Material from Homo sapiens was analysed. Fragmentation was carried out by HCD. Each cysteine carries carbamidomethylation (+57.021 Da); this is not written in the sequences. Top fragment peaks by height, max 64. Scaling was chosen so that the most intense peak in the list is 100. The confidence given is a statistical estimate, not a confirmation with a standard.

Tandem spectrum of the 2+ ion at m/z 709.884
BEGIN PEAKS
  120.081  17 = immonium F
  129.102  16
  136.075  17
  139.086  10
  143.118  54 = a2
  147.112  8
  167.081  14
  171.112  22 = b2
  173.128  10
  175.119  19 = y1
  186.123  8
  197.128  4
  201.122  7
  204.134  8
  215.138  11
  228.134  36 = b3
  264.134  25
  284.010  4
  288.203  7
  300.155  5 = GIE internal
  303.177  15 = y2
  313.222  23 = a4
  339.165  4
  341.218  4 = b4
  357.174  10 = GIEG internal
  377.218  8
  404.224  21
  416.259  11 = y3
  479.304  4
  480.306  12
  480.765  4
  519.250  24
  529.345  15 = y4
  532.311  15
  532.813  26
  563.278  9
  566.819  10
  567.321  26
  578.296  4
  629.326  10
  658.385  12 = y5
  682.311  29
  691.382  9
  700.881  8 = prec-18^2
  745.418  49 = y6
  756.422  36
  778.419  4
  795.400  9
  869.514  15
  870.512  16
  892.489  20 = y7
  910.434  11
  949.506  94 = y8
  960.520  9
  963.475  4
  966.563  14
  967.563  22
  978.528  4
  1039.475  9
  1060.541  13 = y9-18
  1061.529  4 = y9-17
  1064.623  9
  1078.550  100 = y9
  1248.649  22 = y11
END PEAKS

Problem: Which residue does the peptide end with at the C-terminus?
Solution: Arginine (R)

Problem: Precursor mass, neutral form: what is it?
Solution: By the relation M = (m/z − 1.00728) × 2, M is 1417.753 Da.

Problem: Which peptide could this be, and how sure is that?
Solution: GIGIEGFSELIQR (confidence 0.99)

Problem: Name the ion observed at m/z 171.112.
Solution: That peak, m/z 171.112, is b2: the first 2 residues (GI), charge 1+.

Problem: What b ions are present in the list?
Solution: b2, b3 and b4.

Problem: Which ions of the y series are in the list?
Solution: y1, y2, y3, y4, y5, y6, y7, y8, y9 and y11.